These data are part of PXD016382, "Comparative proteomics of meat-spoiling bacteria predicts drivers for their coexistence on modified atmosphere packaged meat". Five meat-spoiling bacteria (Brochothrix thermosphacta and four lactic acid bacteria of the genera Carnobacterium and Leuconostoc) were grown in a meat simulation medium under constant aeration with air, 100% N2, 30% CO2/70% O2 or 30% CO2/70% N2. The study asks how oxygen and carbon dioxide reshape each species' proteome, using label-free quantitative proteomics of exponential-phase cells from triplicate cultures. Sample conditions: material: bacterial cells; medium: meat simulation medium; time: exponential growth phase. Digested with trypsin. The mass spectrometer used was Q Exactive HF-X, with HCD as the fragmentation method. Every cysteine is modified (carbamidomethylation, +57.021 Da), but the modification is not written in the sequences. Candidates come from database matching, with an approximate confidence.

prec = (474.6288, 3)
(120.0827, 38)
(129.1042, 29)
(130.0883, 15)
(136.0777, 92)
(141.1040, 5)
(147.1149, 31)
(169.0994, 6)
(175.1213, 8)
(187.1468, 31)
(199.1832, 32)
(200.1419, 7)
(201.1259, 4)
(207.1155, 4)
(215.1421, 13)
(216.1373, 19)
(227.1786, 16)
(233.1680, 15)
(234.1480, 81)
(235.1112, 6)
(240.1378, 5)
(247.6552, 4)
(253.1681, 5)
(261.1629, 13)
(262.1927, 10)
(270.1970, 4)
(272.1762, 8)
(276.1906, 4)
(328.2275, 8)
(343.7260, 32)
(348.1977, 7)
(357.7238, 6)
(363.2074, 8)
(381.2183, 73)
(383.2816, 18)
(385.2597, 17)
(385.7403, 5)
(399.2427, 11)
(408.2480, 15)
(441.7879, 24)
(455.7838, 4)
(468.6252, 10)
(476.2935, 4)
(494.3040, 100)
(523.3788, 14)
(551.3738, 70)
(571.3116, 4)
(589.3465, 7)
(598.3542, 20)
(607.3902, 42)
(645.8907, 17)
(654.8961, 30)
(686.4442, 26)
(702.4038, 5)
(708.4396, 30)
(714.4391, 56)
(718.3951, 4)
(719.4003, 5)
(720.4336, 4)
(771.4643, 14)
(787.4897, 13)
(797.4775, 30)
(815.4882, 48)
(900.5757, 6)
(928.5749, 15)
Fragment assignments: 120.0827 [immonium F]; 129.1042 [y(1)-H2O]; 130.0883 [y(1)-NH3]; 136.0777 [immonium Y]; 141.1040 [int. PA-CO]; 147.1149 [y(1)]; 169.0994 [int. PA]; 187.1468 [int. TI-CO]; 199.1832 [a(2)]; 207.1155 [int. AY-CO]; 215.1421 [int. TI]; 216.1373 [y(2)-H2O]; 227.1786 [b(2)]; 233.1680 [int. LF-CO]; 234.1480 [y(2)]; 235.1112 [int. AY]; 247.6552 [y(4)++]; 261.1629 [int. LF]; 270.1970 [int. LR]; 276.1906 [b(5)++]; 328.2275 [int. TIL]; 348.1977 [int. LFS]; 357.7238 [b(6)++]; 363.2074 [y(3)-H2O]; 381.2183 [y(3)]; 383.2816 [b(3)]; 399.2427 [b(7)-H2O++]; 408.2480 [b(7)++]; 455.7838 [b(8)-H2O++]; 468.6252 [precursor-H2O+++]; 476.2935 [y(4)-H2O]; 494.3040 [y(4)]; 523.3788 [a(5)]; 551.3738 [b(5)]; 589.3465 [y(10)-H2O++]; 598.3542 [y(10)++]; 607.3902 [y(5)]; 645.8907 [y(11)-H2O++]; 654.8961 [y(11)++]; 686.4442 [a(6)]; 708.4396 [y(6)]; 714.4391 [b(6)]; 787.4897 [a(7)]; 797.4775 [b(7)-H2O]; 815.4882 [b(7)]; 900.5757 [a(8)]; 928.5749 [b(8)]
Sequence: LLRPAYTILFSK
Match probability: 99%
Other contenders: -
Modifications: none | Error: +14.3 ppm | Bonds covered: 10 of 11 | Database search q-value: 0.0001 | Order not fixed by the main ion series: P4-A5